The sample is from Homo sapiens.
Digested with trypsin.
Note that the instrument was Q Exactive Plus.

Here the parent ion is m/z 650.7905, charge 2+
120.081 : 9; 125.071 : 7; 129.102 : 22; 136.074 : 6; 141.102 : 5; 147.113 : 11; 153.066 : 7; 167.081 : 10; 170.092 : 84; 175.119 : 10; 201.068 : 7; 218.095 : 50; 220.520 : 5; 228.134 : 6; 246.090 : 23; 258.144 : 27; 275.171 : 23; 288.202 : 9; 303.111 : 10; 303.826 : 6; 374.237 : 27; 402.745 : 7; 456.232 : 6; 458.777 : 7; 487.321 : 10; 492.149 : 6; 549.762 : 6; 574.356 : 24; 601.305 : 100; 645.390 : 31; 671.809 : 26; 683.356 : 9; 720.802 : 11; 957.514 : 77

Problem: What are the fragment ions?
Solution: y1-H2O (129.102); y1 (147.113); a2 (218.095); internal VQ (228.134); b2 (246.090); y2-NH3 (258.144); y2 (275.171); b3 (303.111); y3 (374.237); y4 (487.321); y5 (574.356); y6 (645.390); y9-H3PO4 (957.514)

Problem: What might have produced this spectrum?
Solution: NMGS(ph)WASLVQK
Reliability: near certain, 99%

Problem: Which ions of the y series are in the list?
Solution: y1, y2, y3, y4, y5 and y6.

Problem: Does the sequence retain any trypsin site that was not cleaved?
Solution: No site was missed.